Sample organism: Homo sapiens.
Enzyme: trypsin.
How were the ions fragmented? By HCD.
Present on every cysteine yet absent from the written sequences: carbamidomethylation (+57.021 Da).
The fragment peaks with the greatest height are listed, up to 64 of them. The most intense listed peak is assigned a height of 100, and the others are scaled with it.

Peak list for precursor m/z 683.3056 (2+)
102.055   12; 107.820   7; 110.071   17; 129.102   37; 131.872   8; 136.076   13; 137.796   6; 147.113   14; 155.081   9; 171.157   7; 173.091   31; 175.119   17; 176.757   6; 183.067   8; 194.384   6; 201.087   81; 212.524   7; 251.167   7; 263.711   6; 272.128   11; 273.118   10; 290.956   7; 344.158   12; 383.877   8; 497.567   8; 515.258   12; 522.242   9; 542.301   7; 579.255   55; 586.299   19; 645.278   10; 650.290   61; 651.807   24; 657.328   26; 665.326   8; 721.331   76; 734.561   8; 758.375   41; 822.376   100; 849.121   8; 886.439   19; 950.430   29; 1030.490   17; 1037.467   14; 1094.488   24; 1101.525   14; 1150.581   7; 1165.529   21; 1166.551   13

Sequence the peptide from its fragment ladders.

The neutral mass is 1364.597 Da for the 2+ precursor at m/z 683.3056.

y ladder as read from the C-terminus, with water plus a proton (19.018) as the base:
y1 175.119: +156.101 = R
y(n) 522.242: +347.123 = a stretch that the mass alone does not identify
y(n) 579.255: +57.013 = G
y(n) 650.290: +71.035 = A
y(n) 721.331: +71.041 = A
y(n) 822.376: +101.045 = T
y(n) 950.430: +128.054 = Q
y(n) 1037.467: +87.037 = S
y(n) 1094.488: +57.021 = G
y(n) 1165.529: +71.041 = A
End of the y ladder to MH+: 200.07 = a gap that fits A + E (order open)

b series read N-terminus first; origin at a proton (1.007):
b2 201.087: +200.080 = a gap that fits A + E (order open)
b3 272.128: +71.041 = A
b(n) 645.278: +373.150 = a stretch that the mass alone does not identify

What the steps support is [200.080]AGSQTAAG[347.123]R; they leave the rest open.

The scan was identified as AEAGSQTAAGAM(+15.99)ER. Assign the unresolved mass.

The gap of 200.080 is AE, calculated 200.080.
The gap of 347.123 is AM(+15.99)E, calculated 347.115.
Its calculated mass is 1364.599 Da, and the precursor gives 1364.597.

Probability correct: 99%
Peak identities: 102.06 (imm. E), 173.09 (a_2), 175.12 (y_1), 201.09 (b_2), 272.13 (b_3), 273.12 (int(GSQ)), 344.16 (int(AGSQ)), 515.26 (y_5-64), 522.24 (y_4), 579.26 (y_5), 645.28 (b_7), 650.29 (y_6), 657.33 (y_7-64), 721.33 (y_7), 758.38 (y_8-64), 822.38 (y_8), 886.44 (y_9-64), 950.43 (y_9), 1030.49 (y_11-64), 1037.47 (y_10), 1094.49 (y_11), 1101.53 (y_12-64), 1165.53 (y_12)